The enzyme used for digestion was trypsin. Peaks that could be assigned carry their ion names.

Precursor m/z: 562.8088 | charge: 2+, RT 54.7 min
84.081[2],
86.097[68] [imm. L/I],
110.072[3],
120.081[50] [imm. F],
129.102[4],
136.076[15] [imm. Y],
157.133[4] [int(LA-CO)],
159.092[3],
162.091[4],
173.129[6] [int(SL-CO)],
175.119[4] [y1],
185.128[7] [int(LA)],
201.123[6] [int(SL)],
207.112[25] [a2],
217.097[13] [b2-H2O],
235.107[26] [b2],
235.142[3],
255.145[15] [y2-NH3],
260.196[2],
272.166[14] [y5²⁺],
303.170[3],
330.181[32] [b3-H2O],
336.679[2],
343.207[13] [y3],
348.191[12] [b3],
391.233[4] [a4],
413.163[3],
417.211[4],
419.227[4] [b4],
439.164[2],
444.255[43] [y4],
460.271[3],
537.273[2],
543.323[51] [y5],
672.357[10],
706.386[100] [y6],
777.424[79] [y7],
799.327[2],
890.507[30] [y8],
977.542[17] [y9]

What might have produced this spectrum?
FSLAYVTAPR
Confidence in the match: firm

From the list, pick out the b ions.
b2, b3 and b4.

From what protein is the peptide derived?
Probable endonuclease LCL3 (SMACR_05033, A0A8S9A2R0), residues 31 to 40.

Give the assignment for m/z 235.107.
The m/z 235.107 peak is b2, meaning the first 2 residues (FS), charge 1+.

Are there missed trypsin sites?
It has none.